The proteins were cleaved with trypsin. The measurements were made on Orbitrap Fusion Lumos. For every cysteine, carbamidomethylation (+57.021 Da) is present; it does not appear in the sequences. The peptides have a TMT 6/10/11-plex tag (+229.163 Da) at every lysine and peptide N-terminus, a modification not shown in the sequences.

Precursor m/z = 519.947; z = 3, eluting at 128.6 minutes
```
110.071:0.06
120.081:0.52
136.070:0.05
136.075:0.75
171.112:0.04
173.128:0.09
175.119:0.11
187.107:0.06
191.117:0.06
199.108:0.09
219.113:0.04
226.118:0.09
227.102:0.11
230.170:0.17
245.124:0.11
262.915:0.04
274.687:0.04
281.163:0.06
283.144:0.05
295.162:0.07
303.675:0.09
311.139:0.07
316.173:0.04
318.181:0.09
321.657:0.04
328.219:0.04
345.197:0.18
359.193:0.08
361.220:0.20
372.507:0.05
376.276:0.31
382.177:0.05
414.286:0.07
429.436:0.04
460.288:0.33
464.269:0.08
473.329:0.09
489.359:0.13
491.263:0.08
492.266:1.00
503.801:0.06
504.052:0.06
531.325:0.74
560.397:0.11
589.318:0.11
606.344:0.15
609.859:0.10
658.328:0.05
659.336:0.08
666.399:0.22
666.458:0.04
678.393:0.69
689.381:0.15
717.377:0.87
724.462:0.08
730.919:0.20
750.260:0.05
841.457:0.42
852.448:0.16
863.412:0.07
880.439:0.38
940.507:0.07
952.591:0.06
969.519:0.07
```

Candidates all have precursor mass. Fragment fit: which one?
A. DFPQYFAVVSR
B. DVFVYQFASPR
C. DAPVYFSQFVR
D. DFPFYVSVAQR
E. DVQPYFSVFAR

It is A, DFPQYFAVVSR.

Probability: 99%
Annotated peaks:
b2 492.266
b4 717.377
imm(Y) 136.075
y5 531.325
y6 678.393
imm(F) 120.081
y7 841.457
b5 880.439
y4 460.288
y3 361.220
b1 345.197
tag ion 230.170
a5 852.448
a4 689.381
y1 175.119
b3 589.318
y2-NH3 245.124
internal-FAV 318.181
internal-PQ 226.118
a2 464.269
b5-NH3 863.412
internal-YF 311.139
y8 969.519
internal-VS 187.107
internal-FA-CO 191.117
internal-YF-CO 283.144
internal-YFA 382.177
internal-AV 171.112
internal-FA 219.113